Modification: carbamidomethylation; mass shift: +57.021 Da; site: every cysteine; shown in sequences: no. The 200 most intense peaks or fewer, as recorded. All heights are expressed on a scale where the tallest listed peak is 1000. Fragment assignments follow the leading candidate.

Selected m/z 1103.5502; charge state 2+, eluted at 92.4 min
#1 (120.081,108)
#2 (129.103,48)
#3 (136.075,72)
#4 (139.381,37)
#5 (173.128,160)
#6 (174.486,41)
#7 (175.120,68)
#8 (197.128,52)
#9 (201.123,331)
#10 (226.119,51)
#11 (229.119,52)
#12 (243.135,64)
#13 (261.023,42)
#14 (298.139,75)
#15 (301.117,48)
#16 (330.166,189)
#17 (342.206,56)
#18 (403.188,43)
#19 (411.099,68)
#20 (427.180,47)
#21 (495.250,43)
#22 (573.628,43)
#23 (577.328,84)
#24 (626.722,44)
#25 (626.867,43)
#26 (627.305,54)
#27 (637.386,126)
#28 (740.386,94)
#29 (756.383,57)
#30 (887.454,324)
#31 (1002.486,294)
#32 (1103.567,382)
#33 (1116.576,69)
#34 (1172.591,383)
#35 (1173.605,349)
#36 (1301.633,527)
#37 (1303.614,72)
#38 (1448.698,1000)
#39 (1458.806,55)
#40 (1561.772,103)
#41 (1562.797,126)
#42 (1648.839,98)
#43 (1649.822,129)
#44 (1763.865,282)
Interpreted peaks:
  120.081 F immonium
  136.075 Y immonium
  173.128 a2
  175.120 y1
  201.123 b2
  229.119 int ID
  243.135 int LE
  330.166 b3
  577.328 y5
  627.305 b6-H2O
  740.386 y6
  887.454 y7
  1002.486 y8
  1172.591 y10
  1301.633 y11
  1448.698 y12
  1561.772 y13
  1763.865 y15
Proposed peptide: SLEIDSLFEGIDFYTSITR
Probability correct: 99%
Molecular formula: C100H152N22O34
Calculated mass: 2205.0841 Da
Error: +0.8 ppm
Bond coverage: 12 of 18
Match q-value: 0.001
Protein: Heat shock 70 kDa protein 1A (HSPA1A, P0DMV8)
Protein positions: 281-299
Neutral mass: 2205.086 Da

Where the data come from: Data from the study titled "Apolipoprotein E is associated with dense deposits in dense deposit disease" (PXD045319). Origin (species): Homo sapiens. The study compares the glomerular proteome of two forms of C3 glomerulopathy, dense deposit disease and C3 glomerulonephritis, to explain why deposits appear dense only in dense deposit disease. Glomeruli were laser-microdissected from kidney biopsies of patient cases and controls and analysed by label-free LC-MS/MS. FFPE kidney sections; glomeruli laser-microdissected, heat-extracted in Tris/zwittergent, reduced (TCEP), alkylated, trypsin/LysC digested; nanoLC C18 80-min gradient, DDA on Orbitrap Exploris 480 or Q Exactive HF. Sample conditions: material: laser-microdissected glomeruli (FFPE kidney biopsy). Enzyme used for proteolysis: trypsin.